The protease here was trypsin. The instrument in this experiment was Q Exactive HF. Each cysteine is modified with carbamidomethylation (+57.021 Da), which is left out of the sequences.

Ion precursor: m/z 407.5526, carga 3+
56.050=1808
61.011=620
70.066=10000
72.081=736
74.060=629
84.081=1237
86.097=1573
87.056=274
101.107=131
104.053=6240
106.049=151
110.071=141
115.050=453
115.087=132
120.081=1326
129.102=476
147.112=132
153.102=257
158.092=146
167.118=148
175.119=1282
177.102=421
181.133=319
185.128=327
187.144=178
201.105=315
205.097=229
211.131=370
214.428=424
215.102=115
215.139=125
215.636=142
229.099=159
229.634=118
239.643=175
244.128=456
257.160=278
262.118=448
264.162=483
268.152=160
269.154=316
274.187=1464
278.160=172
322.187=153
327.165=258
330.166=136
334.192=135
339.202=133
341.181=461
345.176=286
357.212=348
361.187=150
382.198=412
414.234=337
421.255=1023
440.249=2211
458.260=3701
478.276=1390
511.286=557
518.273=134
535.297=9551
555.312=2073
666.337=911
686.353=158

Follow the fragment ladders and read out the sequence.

A neutral mass of 1219.636 Da follows from the precursor at m/z 407.5526 with charge 3+.

y series, C-terminal residue first, counted from water plus a proton (19.018):
y1 175.119: +156.101 = R
y2 274.187: +99.068 = V
y3 421.255: +147.068 = F
y4 478.276: +57.021 = G
y5 535.297: +57.021 = G
y6 666.337: +131.040 = M
MH+ minus the last y ion: 554.31 = residues not identified by this step

From a start of one proton (1.007), the b ions read from the N-terminal end:
b2 244.128: +243.121 = possibly D + K, or G + W, or R + S (order not shown)
b3 357.212: +113.084 = L/I
b4 458.260: +101.048 = T
b5 555.312: +97.052 = P
b6 686.353: +131.041 = M

Reading, N- to C-terminus: [243.121 Da]LTPMGGFVR (unresolved stretches are given as masses). Any L could be I.

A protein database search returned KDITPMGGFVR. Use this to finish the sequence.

KD weighs 243.122, for the gap of 243.121.
Total: 1219.638 Da calculated, 1219.636 Da from the precursor.

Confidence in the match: near certain, 99%
Peak labels:
- P immonium, 70.07
- y5, 535.30
- M immonium, 104.05
- b4, 458.26
- b4-H2O, 440.25
- b5, 555.31
- L/I immonium, 86.10
- y2, 274.19
- y4, 478.28
- F immonium, 120.08
- y1, 175.12
- K-NH3 immonium, 84.08
- y3, 421.26
- y6, 666.34
- V immonium, 72.08
- T immonium, 74.06
- b2, 244.13
- int GG, 115.05
- int GGF, 262.12
- int GF-CO, 177.10
- y7²⁺, 382.20
- y3²⁺, 211.13
- b3, 357.21
- b5-H2O²⁺, 269.15
- int PM-CO, 201.11
- y2-NH3, 257.16
- int GG-CO, 87.06
- int GF, 205.10
- int IT-CO, 187.14
- y4²⁺, 239.64
- b5²⁺, 278.16
- y5²⁺, 268.15
- int PM, 229.10
- b6, 686.35
- int GGFV, 361.19
- y1-NH3, 158.09
- int DIT, 330.17
- y5-NH3, 518.27
- b3-H2O, 339.20
- a1, 101.11
- int IT, 215.14
- b4²⁺, 229.63